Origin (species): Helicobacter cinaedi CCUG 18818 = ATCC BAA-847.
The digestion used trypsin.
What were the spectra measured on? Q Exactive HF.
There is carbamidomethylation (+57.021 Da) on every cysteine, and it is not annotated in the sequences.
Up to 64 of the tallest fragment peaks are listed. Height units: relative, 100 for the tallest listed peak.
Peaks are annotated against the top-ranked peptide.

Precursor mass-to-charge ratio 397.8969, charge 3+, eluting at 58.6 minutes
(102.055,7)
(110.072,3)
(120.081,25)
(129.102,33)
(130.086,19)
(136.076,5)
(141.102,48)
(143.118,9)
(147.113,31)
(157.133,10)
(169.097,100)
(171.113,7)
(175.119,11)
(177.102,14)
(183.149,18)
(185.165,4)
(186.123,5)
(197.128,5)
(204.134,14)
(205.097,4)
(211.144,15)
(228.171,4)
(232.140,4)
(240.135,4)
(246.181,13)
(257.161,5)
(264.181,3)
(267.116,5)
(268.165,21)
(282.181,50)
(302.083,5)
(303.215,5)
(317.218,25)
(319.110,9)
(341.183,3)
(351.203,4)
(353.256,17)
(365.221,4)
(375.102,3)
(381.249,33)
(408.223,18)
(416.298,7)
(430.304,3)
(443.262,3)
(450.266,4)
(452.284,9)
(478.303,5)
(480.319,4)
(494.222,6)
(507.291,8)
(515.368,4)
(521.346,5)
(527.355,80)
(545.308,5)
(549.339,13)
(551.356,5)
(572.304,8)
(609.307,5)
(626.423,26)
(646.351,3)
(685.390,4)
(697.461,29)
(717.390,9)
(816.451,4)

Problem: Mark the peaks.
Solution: {"147.113": "y1", "204.134": "y2", "351.203": "y3", "408.223": "y4", "507.291": "y5", "257.161": "b2", "443.262": "b4", "572.304": "b5", "685.390": "b6", "129.102": "y1-H2O", "130.086": "y1-NH3", "186.123": "y2-H2O", "240.135": "b2-NH3", "120.081": "b2-H2O^2", "102.055": "imm E"}

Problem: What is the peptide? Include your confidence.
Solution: KQSVELVGFGK
How sure: 99%

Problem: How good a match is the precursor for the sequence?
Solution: Calculated m/z: 397.8959; error: +2.5 ppm.

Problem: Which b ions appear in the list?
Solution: b2, b4, b5 and b6.

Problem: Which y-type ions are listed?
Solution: y1, y2, y3, y4 and y5.